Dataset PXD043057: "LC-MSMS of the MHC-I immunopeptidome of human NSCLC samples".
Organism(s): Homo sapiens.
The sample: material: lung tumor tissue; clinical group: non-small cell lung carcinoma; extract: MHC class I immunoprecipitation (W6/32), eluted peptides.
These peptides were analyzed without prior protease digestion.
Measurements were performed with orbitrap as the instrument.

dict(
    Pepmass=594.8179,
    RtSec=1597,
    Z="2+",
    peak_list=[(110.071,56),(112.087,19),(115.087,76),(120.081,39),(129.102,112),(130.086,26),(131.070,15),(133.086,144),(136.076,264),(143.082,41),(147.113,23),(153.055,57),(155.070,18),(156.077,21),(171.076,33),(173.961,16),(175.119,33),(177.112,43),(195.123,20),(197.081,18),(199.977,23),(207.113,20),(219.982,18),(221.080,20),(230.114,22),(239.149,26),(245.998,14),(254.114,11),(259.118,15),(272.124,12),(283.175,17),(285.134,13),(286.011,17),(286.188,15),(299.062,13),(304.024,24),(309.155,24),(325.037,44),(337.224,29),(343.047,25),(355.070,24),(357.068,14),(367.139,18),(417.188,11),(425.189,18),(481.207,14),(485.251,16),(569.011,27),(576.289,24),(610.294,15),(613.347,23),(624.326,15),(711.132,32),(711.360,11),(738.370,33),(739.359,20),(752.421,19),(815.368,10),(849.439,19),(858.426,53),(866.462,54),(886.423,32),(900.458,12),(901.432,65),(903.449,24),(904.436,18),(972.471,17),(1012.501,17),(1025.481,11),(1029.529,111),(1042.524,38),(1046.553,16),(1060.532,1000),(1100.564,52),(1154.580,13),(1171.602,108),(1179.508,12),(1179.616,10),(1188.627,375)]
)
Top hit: AAYNRYFRK, 99%
Modified residues: none
Formula: C55H81N17O13
Theoretical neutral mass: 1187.6200 Da
Mass error: +1.1 ppm
Explained intensity: 37%
Backbone bonds with an ion: 5 of 8
Source protein: Matrix Gla protein (MGP, P08493)
Location: 90-98
Neutral mass: 1187.621 Da
Peak assignments: 1188.627 -> precursor, 136.076 -> imm. Y, 129.102 -> y1-H2O, 1029.529 -> y7-NH3, 115.087 -> a2, 866.462 -> y6-NH3, 858.426 -> a7, 1100.564 -> y8-NH3, 143.082 -> b2, 120.081 -> imm. F, 1042.524 -> b8, 886.423 -> b7, 130.086 -> y1-NH3, 576.289 -> b5, 147.113 -> y1, 613.347 -> y4, 739.359 -> b6, 752.421 -> y5-NH3, 112.087 -> imm. R-NH3, 1046.553 -> y7, 286.188 -> y2-NH3, 711.360 -> a6